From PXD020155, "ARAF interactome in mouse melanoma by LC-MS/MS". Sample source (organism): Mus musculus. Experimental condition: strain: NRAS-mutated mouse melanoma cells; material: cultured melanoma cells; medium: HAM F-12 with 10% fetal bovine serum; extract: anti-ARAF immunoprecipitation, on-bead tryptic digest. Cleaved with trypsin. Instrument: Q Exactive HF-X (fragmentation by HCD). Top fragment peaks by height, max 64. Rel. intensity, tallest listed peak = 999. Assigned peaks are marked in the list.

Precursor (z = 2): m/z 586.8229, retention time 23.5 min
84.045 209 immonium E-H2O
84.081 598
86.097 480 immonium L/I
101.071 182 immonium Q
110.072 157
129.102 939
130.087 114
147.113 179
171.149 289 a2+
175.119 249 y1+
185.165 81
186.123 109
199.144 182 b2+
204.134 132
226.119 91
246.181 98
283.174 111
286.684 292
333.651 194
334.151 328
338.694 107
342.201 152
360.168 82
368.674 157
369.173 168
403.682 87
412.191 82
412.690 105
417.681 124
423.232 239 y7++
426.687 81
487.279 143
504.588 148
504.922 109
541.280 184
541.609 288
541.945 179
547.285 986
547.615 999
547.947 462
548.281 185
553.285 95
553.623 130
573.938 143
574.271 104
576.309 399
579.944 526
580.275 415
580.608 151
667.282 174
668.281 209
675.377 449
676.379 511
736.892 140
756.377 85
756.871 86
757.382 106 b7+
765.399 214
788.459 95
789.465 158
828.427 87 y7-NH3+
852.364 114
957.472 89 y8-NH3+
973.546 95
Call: VVEASDRLQR - 90%
Modified residues: none; Molecular formula: C48H85N17O17; Theoretical neutral mass: 1171.6309 Da; Precursor mass error: +0.3 ppm; Cleavages seen: 4 of 9; Source protein: E3 ubiquitin-protein ligase BRE1B (Rnf40, Q3U319); Position in protein: 195-204; Taxon: Mus musculus; Neutral mass: 1171.631 Da; Order not shown by the fragments: A4-R7, L8-Q9